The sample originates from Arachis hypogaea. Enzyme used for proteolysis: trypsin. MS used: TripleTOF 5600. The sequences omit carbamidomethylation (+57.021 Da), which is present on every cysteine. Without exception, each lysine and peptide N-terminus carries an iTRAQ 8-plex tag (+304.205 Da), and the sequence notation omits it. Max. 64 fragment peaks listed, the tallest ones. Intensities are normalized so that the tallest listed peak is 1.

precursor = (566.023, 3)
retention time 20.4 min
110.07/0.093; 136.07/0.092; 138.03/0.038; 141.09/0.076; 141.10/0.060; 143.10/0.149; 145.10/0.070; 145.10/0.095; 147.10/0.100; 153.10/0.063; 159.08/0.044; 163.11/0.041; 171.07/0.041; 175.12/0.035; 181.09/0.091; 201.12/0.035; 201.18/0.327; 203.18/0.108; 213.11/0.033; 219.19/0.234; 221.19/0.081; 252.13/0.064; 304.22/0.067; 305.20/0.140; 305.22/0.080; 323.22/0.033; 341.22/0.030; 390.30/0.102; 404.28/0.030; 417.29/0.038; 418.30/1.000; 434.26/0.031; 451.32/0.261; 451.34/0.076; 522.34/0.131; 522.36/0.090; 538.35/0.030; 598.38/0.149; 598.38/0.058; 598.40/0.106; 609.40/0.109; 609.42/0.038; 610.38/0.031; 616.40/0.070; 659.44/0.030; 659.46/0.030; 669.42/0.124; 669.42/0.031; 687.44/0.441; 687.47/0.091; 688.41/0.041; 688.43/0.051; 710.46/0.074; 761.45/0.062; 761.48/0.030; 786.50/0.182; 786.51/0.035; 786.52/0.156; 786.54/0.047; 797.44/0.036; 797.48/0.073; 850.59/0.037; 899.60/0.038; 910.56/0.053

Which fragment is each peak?
418.30 = b1 | 687.44 = b4 | 451.32 = y1 | 786.50 = b5 | 305.20 = y3²⁺ | 609.40 = y3 | 390.30 = a1 | 522.36 = y2 | 797.48 = y5 | 616.40 = b3 | 598.38 = b3-H2O | 910.56 = y6 | 899.60 = b6 | 669.42 = b4-H2O | 659.44 = a4

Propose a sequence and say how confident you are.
{"LPTAVLSTSAK": 0.99}

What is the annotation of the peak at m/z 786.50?
m/z 786.50 is b5: the first 5 residues (LPTAV), charge 1+.

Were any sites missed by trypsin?
Missed cleavages: none.

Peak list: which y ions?
y1, y2, y3, y5 and y6.

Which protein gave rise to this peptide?
26S proteasome non-ATPase regulatory subunit 1 homolog (Ahy_B03g062436, A0A444ZUD7), residues 867 to 877; the same sequence is also encoded elsewhere (other genes: 1).